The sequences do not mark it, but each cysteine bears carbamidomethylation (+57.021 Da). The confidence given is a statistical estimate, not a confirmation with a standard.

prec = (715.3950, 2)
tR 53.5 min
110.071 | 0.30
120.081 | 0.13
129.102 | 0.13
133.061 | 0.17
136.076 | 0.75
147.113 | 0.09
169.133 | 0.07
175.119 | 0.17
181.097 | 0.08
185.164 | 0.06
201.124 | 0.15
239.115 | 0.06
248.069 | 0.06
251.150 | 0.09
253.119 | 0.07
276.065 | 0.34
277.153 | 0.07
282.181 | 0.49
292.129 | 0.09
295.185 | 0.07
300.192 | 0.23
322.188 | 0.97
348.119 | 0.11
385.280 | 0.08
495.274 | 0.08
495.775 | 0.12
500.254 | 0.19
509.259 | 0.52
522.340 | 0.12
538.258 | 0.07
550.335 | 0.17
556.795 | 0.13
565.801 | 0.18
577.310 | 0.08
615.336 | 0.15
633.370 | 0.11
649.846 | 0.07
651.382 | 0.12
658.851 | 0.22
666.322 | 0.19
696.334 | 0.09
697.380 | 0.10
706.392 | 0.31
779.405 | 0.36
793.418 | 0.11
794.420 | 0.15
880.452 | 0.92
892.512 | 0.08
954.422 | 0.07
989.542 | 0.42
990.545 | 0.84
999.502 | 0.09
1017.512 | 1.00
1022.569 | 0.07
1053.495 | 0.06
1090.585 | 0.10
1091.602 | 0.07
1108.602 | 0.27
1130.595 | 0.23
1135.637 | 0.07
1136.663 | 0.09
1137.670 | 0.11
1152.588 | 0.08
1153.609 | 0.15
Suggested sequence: ISVIHTLQTDFR
Probability correct: 0.99
Modifications: none; Formula: C64H104N18O19; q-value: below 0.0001; Residues whose order the peaks leave open: T9-D10
Fragment assignments:
110.071  H immonium
120.081  F immonium
175.119  y1
201.124  b2
239.115  HT internal
251.150  IH internal
282.181  b3-H2O
300.192  b3
322.188  y2
500.254  y8-H2O++
509.259  y8++
522.340  a5
538.258  y4
550.335  b5
556.795  y9-H2O++
565.801  y9++
615.336  y10++
633.370  b6-H2O
649.846  y11-H2O++
651.382  b6
658.851  y11++
666.322  y5
706.392  precursor-H2O++
779.405  y6
880.452  y7
999.502  y8-H2O
1017.512  y8
1090.585  b10-H2O
1108.602  b10
1130.595  y9

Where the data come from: Organism of origin: Mus musculus. The study asks how loss of TNFα in muscle affects myoblast differentiation and which proteins in the TNFα pathway change. Primary myoblasts from floxed control and TNFα conditional knockout mice were differentiated for 2 days, and their nuclear and cytoplasmic proteins were profiled separately. Conditions of this sample: material: primary myoblasts; genotype: floxed control (Tnf flox); time: 2 days differentiation; extract: cytoplasmic protein fraction. Proteins were proteolysed with trypsin. Instrument = Orbitrap Exploris 480; fragmentation = HCD.